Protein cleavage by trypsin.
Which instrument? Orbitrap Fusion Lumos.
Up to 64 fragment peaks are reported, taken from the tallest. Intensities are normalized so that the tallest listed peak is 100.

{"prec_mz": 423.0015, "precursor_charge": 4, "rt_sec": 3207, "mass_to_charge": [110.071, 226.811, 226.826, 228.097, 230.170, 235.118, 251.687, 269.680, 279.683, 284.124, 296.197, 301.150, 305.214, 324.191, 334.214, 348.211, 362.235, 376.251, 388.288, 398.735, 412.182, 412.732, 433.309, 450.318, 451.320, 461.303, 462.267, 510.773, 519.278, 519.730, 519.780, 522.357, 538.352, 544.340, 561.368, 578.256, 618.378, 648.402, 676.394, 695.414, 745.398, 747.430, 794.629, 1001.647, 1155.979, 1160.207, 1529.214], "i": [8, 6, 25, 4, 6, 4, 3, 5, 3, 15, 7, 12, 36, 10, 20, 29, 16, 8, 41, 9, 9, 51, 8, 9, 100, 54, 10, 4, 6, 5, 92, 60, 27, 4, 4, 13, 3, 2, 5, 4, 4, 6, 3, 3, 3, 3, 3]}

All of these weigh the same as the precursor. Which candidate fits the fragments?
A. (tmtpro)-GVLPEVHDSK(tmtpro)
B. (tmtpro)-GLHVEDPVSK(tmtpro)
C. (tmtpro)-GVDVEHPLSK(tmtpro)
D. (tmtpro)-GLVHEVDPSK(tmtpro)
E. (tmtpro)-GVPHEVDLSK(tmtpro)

Candidate E, (tmtpro)-GVPHEVDLSK(tmtpro).

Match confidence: high, 99%
Peak labels: {"110.07": "immonium H", "235.12": "int. PH", "269.68": "y2++", "305.21": "whole tag", "348.21": "b4++", "362.24": "b1", "412.73": "b5++", "433.31": "a2", "451.32": "y1", "461.30": "b2", "462.27": "b6++", "510.77": "b7-H2O++", "519.78": "b7++", "538.35": "y2", "578.26": "int. PHEVD", "695.41": "b4"}